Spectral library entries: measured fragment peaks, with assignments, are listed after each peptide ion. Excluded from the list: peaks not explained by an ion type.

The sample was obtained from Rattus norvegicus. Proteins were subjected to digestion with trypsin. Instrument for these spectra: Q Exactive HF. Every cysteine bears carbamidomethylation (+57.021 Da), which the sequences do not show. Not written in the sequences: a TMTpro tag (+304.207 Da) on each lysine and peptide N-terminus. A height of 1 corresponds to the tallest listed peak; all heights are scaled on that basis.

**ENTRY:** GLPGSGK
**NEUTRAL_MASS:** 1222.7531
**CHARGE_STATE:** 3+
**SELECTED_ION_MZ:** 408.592
m/z	intensidade	atribuição
224.103	0.024	internal PGS-H2O
226.164	0.031	y1(2+)
242.114	0.027	internal PGS
305.215	0.152	tag ion
317.695	0.014	y4-H2O(2+)
334.241	0.052	a1
362.236	1.000	b1
366.222	0.011	y5-H2O(2+)
447.325	0.203	a2
451.320	0.297	y1
475.320	0.465	b2
508.341	0.174	y2
595.373	0.045	y3
629.395	0.044	b4
634.385	0.047	y4-H2O
652.395	0.070	y4
Reliability: firm, 99%